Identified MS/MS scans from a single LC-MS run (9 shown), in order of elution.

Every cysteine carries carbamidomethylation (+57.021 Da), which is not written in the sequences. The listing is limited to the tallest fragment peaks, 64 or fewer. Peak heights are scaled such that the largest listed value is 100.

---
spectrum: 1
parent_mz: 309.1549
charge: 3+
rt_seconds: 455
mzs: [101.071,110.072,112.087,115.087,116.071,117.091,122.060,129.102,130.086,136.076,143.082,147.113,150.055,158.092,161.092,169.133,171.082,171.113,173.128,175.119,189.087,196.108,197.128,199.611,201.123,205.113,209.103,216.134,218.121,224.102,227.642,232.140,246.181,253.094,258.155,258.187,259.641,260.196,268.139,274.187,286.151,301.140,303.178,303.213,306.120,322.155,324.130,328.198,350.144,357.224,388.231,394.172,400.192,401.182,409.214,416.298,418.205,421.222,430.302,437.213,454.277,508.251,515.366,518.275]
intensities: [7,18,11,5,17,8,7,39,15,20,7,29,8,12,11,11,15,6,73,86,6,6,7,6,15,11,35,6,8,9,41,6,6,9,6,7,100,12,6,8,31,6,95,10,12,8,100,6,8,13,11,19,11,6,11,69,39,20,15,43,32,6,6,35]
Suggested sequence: AHDLADQR
Reliability: firm
Also possible: none
Explained intensity: 39%
Cleavages seen: 6 of 7
Assignments: 101.071 [Imm-Q], 110.072 [Imm-H], 112.087 [Imm-R-NH3], 158.092 [y1-NH3], 175.119 [y1], 209.103 [b2], 286.151 [y2-NH3], 303.178 [y2], 306.120 [b3-H2O], 324.130 [b3], 400.192 [y3-H2O], 401.182 [y3-NH3], 418.205 [y3], 437.213 [b4], 508.251 [b5]

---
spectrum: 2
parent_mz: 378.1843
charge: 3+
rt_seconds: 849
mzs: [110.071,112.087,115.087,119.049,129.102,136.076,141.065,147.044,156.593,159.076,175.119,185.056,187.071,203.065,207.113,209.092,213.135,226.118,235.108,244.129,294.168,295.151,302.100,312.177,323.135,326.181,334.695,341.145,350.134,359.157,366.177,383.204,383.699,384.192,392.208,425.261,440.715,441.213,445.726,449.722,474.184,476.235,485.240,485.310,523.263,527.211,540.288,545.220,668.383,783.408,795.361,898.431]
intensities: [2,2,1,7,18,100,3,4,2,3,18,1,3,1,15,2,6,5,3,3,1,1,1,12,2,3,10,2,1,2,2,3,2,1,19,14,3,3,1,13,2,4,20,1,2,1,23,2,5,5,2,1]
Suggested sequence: YADDKDLHR
Reliability: firm
Also possible: none
Explained intensity: 85%
Cleavages seen: 8 of 8
Assignments: 110.071 [Imm-H], 112.087 [Imm-R-NH3], 136.076 [Imm-Y], 156.593 [y2++], 159.076 [internal-AD-CO], 175.119 [y1], 187.071 [internal-AD], 207.113 [a2], 213.135 [y3++], 235.108 [b2], 244.129 [internal-DK], 294.168 [y2-H2O], 295.151 [y2-NH3], 302.100 [internal-ADD], 312.177 [y2], 326.181 [y5-NH3++], 334.695 [y5++], 350.134 [b3], 359.157 [internal-DDK], 366.177 [internal-DLH], 383.204 [y6-H2O++], 383.699 [y6-NH3++], 392.208 [y6++], 425.261 [y3], 440.715 [y7-H2O++], 441.213 [y7-NH3++], 449.722 [y7++], 474.184 [internal-DDKD], 476.235 [y8-H2O++], 485.240 [y8++], 523.263 [y4-NH3], 540.288 [y4], 668.383 [y5], 783.408 [y6], 898.431 [y7]

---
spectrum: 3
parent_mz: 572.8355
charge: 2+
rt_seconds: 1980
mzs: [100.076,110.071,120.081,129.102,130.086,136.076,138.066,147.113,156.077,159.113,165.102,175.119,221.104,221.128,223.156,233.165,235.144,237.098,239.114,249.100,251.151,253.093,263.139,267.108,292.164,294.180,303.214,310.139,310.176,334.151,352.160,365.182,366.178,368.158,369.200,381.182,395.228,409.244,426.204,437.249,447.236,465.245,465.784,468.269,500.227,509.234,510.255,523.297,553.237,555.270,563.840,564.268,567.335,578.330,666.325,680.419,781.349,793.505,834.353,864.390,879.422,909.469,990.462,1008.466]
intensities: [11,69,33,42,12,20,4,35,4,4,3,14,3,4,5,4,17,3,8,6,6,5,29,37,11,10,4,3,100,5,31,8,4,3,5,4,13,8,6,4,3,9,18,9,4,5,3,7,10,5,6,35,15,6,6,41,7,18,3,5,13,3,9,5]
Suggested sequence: VDHILVVGHR
Reliability: firm
Also possible: none
Explained intensity: 31%
Cleavages seen: 8 of 9
Assignments: 110.071 [Imm-H], 175.119 [y1], 334.151 [b3-H2O], 352.160 [b3], 366.178 [internal-DHI], 369.200 [y3], 437.249 [a4], 447.236 [b4-H2O], 465.245 [b4], 465.784 [y8++], 468.269 [y4], 523.297 [y9++], 567.335 [y5], 578.330 [b5], 680.419 [y6], 793.505 [y7]

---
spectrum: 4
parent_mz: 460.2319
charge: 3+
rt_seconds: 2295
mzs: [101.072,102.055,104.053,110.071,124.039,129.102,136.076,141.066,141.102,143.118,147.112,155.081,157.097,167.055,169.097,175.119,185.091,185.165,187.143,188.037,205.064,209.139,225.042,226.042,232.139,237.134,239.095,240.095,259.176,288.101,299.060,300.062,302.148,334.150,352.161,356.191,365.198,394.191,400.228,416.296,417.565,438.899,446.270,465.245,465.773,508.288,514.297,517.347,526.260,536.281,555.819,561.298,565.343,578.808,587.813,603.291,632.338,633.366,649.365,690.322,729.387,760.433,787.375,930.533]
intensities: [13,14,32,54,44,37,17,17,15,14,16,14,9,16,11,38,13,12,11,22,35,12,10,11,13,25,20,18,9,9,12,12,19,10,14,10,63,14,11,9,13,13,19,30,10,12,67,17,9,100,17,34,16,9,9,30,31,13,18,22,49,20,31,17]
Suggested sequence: GM(ox)M(ox)PGIQDTLKR
Reliability: firm
Also possible: none
Explained intensity: 25%
Cleavages seen: 7 of 11
Assignments: 101.072 [Imm-Q], 104.053 [Imm-M], 141.066 [b2-CH4SO], 175.119 [y1], 205.064 [b2], 259.176 [y4++], 288.101 [b3-CH4SO], 416.296 [y3], 438.899 [p-CH4SO+++], 465.773 [y8++], 514.297 [y9++], 517.347 [y4], 555.819 [y10-CH4SO++], 578.808 [y10-H2O++], 587.813 [y10++], 760.433 [y6], 930.533 [y8]

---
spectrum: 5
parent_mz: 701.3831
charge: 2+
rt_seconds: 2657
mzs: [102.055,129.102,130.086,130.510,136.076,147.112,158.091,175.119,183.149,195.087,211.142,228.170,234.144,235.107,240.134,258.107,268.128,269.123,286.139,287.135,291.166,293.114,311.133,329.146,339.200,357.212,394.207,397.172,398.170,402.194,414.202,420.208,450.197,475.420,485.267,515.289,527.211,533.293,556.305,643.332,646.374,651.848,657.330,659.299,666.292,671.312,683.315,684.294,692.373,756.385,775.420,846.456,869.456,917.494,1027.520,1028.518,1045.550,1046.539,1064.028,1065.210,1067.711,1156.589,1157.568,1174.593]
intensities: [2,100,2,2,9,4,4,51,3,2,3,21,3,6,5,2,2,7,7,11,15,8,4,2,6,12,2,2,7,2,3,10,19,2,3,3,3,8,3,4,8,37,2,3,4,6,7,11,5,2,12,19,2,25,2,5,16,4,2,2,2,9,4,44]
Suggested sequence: VKEQAAELLEGSK
Reliability: firm
Also possible: none
Explained intensity: 65%
Cleavages seen: 12 of 12
Assignments: 102.055 [Imm-E], 129.102 [y1-H2O], 130.086 [y1-NH3], 147.112 [y1], 211.142 [b2-NH3], 228.170 [b2], 234.144 [y2], 258.107 [internal-EQ], 291.166 [y3], 311.133 [internal-EQA-H2O], 329.146 [internal-EQA], 339.200 [b3-H2O], 357.212 [b3], 402.194 [y4-H2O], 420.208 [y4], 485.267 [b4], 533.293 [y5], 556.305 [b5], 643.332 [y12-NH3++], 646.374 [y6], 651.848 [y12++], 692.373 [p-H2O++], 756.385 [b7], 775.420 [y7], 846.456 [y8], 917.494 [y9], 1028.518 [y10-NH3], 1045.550 [y10], 1156.589 [y11-H2O], 1157.568 [y11-NH3], 1174.593 [y11]

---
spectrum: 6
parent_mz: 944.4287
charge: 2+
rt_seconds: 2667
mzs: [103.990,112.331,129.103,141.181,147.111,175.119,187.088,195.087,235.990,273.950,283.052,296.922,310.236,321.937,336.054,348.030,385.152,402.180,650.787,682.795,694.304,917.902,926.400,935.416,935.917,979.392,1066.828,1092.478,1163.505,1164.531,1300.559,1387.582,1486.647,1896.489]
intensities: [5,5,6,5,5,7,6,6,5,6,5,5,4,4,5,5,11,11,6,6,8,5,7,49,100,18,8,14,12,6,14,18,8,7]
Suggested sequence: QCLVSHALSSENEEER
Reliability: good
Also possible: none
Explained intensity: 70%
Cleavages seen: 7 of 15
Assignments: 175.119 [y1], 385.152 [b3-NH3], 402.180 [b3], 650.787 [y11++], 694.304 [y12++], 935.416 [p-H2O++], 935.917 [p-NH3++], 979.392 [y8], 1092.478 [y9], 1163.505 [y10], 1300.559 [y11], 1387.582 [y12], 1486.647 [y13]

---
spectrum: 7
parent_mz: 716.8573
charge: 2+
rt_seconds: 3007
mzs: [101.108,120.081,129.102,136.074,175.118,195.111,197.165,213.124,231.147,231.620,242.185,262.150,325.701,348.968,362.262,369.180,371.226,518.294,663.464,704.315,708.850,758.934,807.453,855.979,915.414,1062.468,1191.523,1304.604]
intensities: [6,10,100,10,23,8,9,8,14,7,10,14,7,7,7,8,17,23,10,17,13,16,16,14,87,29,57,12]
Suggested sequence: KIEFPNPSEESR
Reliability: firm
Also possible: none
Explained intensity: 55%
Cleavages seen: 7 of 11
Assignments: 101.108 [a1], 120.081 [Imm-F], 175.118 [y1], 242.185 [b2], 262.150 [y2], 371.226 [b3], 518.294 [b4], 704.315 [y6], 915.414 [y8], 1062.468 [y9], 1191.523 [y10], 1304.604 [y11]

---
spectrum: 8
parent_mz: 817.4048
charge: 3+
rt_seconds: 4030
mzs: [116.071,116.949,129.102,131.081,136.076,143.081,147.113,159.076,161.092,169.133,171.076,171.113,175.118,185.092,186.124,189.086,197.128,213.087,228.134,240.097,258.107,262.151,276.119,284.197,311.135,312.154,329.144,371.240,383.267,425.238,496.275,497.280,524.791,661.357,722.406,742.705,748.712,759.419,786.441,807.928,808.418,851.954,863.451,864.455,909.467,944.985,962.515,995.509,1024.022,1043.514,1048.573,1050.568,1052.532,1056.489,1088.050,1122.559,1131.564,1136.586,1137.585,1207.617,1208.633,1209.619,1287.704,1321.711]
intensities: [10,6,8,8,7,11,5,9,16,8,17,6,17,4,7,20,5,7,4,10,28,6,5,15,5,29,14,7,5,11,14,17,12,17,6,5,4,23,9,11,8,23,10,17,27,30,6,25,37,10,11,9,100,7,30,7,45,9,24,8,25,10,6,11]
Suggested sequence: STSAGGTADMQRPAAPVSYSQIVR
Reliability: firm
Also possible: none
Explained intensity: 58%
Cleavages seen: 13 of 23
Assignments: 131.081 [internal-SA-CO], 136.076 [Imm-Y], 143.081 [internal-AA], 159.076 [internal-SA], 161.092 [a2], 169.133 [internal-PV-CO], 171.076 [b2-H2O], 175.118 [y1], 189.086 [b2], 197.128 [internal-PV], 258.107 [b3-H2O], 276.119 [b3], 329.144 [b4-H2O], 524.791 [y9++], 722.406 [y13++], 786.441 [y14++], 851.954 [y15++], 909.467 [y16++], 944.985 [y17++], 995.509 [y18++], 1024.022 [y19++], 1048.573 [y9], 1052.532 [y20++], 1088.050 [y21++], 1122.559 [y22-H2O++], 1131.564 [y22++], 1287.704 [y12]

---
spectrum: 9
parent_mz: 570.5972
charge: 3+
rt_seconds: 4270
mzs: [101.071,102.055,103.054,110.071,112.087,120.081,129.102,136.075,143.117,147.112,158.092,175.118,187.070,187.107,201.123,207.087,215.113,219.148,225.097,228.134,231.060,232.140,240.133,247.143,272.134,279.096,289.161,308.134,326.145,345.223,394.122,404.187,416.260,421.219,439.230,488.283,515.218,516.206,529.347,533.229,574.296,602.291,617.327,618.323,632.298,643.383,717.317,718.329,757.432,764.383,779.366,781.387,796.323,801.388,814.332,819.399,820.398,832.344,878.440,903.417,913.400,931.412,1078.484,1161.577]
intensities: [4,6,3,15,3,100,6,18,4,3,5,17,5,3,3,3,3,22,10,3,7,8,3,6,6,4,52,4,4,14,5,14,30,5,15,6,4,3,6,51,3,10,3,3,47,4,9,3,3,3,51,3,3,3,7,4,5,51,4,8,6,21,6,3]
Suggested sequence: HSTLYDDVFVEDNR
Reliability: firm
Also possible: none
Explained intensity: 81%
Cleavages seen: 12 of 13
Assignments: 102.055 [Imm-E], 110.071 [Imm-H], 112.087 [Imm-R-NH3], 120.081 [Imm-F], 136.075 [Imm-Y], 158.092 [y1-NH3], 175.118 [y1], 207.087 [b2-H2O], 219.148 [internal-VF-CO], 225.097 [b2], 231.060 [internal-DD], 247.143 [internal-VF], 272.134 [y2-NH3], 279.096 [internal-YD], 289.161 [y2], 308.134 [b3-H2O], 326.145 [b3], 394.122 [internal-YDD], 404.187 [y3], 421.219 [b4-H2O], 439.230 [b4], 515.218 [y4-H2O], 516.206 [y4-NH3], 533.229 [y4], 574.296 [a5], 602.291 [b5], 632.298 [y5], 717.317 [b6], 779.366 [y6], 814.332 [b7-H2O], 832.344 [b7], 878.440 [y7], 903.417 [a8], 913.400 [b8-H2O], 931.412 [b8], 1078.484 [b9]

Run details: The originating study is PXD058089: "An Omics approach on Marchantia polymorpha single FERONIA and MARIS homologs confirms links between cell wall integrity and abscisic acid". The sample was obtained from Marchantia polymorpha. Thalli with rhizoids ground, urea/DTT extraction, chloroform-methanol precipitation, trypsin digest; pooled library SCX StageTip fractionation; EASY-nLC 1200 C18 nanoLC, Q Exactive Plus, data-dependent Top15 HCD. Recorded for this sample: run type: fraction series; material: thallus with rhizoids; pooled conditions: Tak-1, Tak-2, Mpfer-1, Mpmri-1; extract: strong cation exchange fractionation; fraction: SCX fraction 8. Cleaved with trypsin. Instrument and fragmentation method: Q Exactive Plus, HCD.